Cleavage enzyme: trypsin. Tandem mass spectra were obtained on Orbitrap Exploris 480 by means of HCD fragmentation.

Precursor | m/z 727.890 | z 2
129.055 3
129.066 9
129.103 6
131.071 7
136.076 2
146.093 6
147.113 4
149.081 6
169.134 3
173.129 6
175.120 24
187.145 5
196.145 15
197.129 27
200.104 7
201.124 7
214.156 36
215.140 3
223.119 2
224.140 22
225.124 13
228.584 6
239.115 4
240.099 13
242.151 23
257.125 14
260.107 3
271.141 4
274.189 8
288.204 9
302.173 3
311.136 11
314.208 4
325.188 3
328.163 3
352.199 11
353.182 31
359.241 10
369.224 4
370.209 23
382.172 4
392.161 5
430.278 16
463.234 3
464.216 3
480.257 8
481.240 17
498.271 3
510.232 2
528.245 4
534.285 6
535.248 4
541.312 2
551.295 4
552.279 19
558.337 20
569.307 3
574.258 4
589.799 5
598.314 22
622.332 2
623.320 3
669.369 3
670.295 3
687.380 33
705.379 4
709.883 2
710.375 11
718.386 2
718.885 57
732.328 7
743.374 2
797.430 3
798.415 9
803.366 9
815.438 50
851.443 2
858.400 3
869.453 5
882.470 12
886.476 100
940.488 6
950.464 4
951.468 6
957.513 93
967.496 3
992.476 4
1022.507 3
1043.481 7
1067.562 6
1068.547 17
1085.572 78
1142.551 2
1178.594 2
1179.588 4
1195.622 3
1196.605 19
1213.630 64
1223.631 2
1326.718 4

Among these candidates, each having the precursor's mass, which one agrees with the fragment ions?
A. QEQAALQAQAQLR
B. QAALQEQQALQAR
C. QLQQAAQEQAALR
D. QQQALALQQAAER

C - QLQQAAQEQAALR. Matched b and y ions per candidate: 4 for A, 5 for B, 16 for C and 6 for D.

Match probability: 99%
Peak assignments: y1+ +R = 175.120; y2+ +L = 288.204; y3+ +A = 359.241; y4+ +A = 430.278; y5+ +Q = 558.337; y6+ +E = 687.380; y7+ +Q = 815.438; y8+ +A = 886.476; y9+ +A = 957.513; y10+ +Q = 1085.572; y11+ +Q = 1213.630; y12+ +L = 1326.718; b2+ +QL = 242.151; b3+ +Q = 370.209; b4+ +Q = 498.271; b5+ +A = 569.307; y5-NH3+ = 541.312; y6-H2O+ = 669.369; y7-H2O+ = 797.430; y7-NH3+ = 798.415; y8-NH3+ = 869.453; y9-NH3+ = 940.488; y10-H2O+ = 1067.562; y10-NH3+ = 1068.547; y10-H2O++ = 534.285; y11-H2O+ = 1195.622; y11-NH3+ = 1196.605; y11-H2O++ = 598.314; b2-H2O+ = 224.140; b2-NH3+ = 225.124; b3-H2O+ = 352.199; b3-NH3+ = 353.182; b4-H2O+ = 480.257; b4-NH3+ = 481.240; b5-H2O+ = 551.295; b5-NH3+ = 552.279; b6-H2O+ = 622.332; b6-NH3+ = 623.320; a2+ = 214.156; prec-H2O++ = 718.885; internal QA = 200.104; internal QQ = 257.125; internal QAA = 271.141; internal QQA = 328.163